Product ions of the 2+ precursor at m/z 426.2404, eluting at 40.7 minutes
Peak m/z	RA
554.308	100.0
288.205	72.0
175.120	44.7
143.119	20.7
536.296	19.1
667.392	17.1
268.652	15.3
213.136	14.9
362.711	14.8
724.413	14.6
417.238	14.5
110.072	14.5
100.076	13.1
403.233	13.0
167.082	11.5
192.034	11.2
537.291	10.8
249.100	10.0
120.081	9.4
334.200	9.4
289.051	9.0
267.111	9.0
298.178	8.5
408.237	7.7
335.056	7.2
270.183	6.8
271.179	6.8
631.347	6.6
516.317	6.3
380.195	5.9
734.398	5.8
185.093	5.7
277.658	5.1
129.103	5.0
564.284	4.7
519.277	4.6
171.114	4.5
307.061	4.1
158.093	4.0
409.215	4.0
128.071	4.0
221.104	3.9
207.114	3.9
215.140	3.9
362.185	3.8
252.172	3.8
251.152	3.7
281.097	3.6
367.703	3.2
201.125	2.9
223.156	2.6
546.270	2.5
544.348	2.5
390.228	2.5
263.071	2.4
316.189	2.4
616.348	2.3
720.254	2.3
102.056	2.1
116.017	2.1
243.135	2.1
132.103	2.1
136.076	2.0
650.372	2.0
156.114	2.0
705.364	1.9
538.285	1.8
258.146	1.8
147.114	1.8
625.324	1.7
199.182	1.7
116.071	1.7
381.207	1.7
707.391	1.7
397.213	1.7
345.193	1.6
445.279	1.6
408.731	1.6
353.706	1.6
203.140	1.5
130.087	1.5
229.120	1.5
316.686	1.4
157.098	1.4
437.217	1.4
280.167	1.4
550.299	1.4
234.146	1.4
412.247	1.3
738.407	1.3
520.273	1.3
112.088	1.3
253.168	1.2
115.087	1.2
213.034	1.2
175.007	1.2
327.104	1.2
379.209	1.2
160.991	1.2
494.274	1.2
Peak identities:
- a1, 100.076
- imm E, 102.056
- imm H, 110.072
- imm R-NH3, 112.088
- b1, 128.071
- GL-CO internal, 143.119
- a2, 157.098
- y1-NH3, 158.093
- b2-H2O, 167.082
- GL internal, 171.114
- y1, 175.120
- b2, 185.093
- LE-CO internal, 215.140
- HL-CO internal, 223.156
- LE internal, 243.135
- EH-H2O internal, 249.100
- HL internal, 251.152
- EH internal, 267.111
- y4-H2O^2, 268.652
- a3, 270.183
- y2-NH3, 271.179
- y4^2, 277.658
- b3-H2O, 280.167
- y2, 288.205
- b3, 298.178
- y5^2, 334.200
- y6-H2O^2, 353.706
- LEH-H2O internal, 362.185
- y6^2, 362.711
- LEH internal, 380.195
- y3-NH3, 408.237
- p-H2O^2, 417.238
- GLEH internal, 437.217
- y4-H2O, 536.296
- b5-H2O, 546.270
- y4, 554.308
- b5, 564.284
- y5-NH3, 650.372
- y5, 667.392
- y6-NH3, 707.391
- y6, 724.413
What it could be: {"(fo)-VGLEHLR": "fairly confident"}
Calculated mass: 850.4661 Da; Error: +0.2 ppm; Share of listed intensity explained: 71%; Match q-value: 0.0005; Measured neutral mass: 850.466 Da

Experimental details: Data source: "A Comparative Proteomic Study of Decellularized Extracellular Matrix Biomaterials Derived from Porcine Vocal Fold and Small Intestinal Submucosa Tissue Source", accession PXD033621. Sample: Sus scrofa. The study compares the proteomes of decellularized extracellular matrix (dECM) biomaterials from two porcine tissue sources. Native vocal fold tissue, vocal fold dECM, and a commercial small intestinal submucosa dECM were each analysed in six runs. The sample: material: vocal fold; treatment: decellularized. The sample was digested using trypsin. Measured on Orbitrap Fusion.